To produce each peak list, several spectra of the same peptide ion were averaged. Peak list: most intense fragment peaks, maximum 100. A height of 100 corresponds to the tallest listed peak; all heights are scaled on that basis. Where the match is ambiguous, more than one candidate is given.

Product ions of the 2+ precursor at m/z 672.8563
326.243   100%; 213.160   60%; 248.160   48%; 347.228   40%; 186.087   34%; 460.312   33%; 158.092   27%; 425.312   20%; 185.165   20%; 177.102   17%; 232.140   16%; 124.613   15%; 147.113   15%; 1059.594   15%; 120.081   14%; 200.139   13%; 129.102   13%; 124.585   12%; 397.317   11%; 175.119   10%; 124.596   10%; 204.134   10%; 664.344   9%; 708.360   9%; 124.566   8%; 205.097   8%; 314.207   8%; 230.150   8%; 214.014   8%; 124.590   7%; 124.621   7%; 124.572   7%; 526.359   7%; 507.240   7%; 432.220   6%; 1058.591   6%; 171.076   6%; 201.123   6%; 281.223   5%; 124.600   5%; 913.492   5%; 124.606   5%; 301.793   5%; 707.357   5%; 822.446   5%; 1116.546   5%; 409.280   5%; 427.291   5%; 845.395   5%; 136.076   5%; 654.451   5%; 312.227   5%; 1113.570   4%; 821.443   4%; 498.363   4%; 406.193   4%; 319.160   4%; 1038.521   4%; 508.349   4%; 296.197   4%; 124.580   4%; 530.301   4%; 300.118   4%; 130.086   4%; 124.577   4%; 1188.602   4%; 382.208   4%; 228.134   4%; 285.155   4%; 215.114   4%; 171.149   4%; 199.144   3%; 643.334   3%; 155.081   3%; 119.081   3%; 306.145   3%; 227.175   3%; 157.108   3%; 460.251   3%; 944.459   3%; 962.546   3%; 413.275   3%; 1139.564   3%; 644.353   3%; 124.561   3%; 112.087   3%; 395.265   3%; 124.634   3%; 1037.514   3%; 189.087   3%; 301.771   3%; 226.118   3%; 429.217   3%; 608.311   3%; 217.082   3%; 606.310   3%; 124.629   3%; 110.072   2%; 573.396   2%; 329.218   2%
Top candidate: RAMQLIAEAEGR [strong]
Modified residues: none; Molecular formula: C55H97N19O18S; Matched intensity: 10%; Bond coverage: 4 of 11; From protein: Anthranilate synthase component 1 (trpE, P00895); Order taken from the database: A2-E8, A9-E10
Fragment annotation: 175.119 [y(1)+ +R], 232.140 [y(2)+ +G], 432.220 [y(4)+ +AE], 1188.602 [y(11)+], 913.492 [b(8)+], 1113.570 [b(10)+ +AE], 157.108 [y(1)-H2O+], 158.092 [y(1)-NH3+], 215.114 [y(2)-NH3+], 664.344 [parent-NH3++], 112.087 [immonium R-NH3]

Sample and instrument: Sample species: Escherichia coli. MS2 fragmentation method: HCD.